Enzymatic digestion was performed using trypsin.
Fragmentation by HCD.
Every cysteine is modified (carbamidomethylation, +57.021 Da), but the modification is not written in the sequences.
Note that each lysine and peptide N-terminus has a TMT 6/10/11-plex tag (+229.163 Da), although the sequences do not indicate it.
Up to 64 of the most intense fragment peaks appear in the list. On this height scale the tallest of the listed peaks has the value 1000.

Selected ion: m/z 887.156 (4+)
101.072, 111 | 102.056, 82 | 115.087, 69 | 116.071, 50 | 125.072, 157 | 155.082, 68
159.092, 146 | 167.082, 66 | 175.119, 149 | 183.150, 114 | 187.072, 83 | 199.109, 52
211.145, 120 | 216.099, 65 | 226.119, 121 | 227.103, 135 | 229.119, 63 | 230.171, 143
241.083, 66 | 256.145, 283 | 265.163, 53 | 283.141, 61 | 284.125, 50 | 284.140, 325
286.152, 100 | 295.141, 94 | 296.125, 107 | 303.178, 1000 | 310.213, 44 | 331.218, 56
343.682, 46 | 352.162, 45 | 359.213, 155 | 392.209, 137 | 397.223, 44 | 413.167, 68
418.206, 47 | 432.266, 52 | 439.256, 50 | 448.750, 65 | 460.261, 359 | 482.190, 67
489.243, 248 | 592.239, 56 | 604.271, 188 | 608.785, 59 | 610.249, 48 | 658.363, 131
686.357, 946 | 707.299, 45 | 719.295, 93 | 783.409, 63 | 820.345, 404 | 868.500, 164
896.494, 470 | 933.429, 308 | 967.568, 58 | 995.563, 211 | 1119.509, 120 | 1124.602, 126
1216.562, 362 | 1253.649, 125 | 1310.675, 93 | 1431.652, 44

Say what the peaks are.
303.178: y2
686.357: b4
896.494: b6
820.345: y7
1216.562: y10
460.261: b2
284.140: int PW
933.429: y8
256.145: int PW-CO
489.243: y4
995.563: b7
604.271: y5
868.500: a6
359.213: b1
175.119: y1
159.092: W immonium
230.171: whole tag
227.103: int PE
658.363: a4
1124.602: b8
1253.649: b9
226.119: int PQ
211.145: int PL
1119.509: y9
183.150: int PL-CO
101.072: Q immonium
286.152: y2-NH3
719.295: y6
1310.675: b10
187.072: int EG
102.056: E immonium
413.167: int EEGP
155.082: int GP
216.099: int SQ
229.119: int VE
783.409: b5
283.141: int GPQ
608.785: y10++
967.568: a7
331.218: a1
432.266: a2
199.109: int TP
439.256: int EPLV
284.125: int EGP
418.206: y3
310.213: int PLV
397.223: int PWL
1431.652: y12

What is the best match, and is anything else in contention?
ETPEPLVEEGPQS[+79.9663]PEGESQPWLTDDADQR, probability 95%